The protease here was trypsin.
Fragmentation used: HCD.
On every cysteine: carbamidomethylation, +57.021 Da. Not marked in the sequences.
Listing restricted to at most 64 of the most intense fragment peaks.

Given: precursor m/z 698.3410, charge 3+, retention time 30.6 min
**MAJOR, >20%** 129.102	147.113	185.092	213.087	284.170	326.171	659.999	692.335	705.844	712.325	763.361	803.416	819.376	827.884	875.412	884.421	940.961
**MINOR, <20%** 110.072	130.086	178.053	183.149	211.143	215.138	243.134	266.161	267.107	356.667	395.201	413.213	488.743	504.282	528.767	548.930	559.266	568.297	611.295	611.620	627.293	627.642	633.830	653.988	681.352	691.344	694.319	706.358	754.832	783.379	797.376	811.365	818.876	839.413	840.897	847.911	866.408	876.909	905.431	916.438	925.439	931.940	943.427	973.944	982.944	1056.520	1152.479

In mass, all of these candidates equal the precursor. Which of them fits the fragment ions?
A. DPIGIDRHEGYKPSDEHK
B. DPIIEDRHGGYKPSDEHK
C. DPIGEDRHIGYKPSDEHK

Candidate B, DPIIEDRHGGYKPSDEHK.

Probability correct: 0.99
Assignments:
y15++	884.42
y17+++	660.00
b3	326.17
y14++	827.88
y6	712.33
b2	213.09
y16++	940.96
precursor-H2O+++	692.34
y1-H2O	129.10
a2	185.09
y1	147.11
y13++	763.36
y14-NH3++	819.38
y2	284.17
y15-H2O++	875.41
y12++	705.84
int PI-CO	183.15
imm(H)	110.07
b12++	691.34
b15++	840.90
y14-H2O++	818.88
b17++	973.94
y3	413.21
b14++	783.38
b16++	905.43
y6-H2O	694.32
y3-H2O	395.20
int IE	243.13
int PI	211.14
y1-NH3	130.09
b5	568.30
b7	839.41
y16+++	627.64
int IE-CO	215.14
y6++	356.67
b11++	627.29
y2-H2O	266.16
int EH	267.11
b8++	488.74
y10++	559.27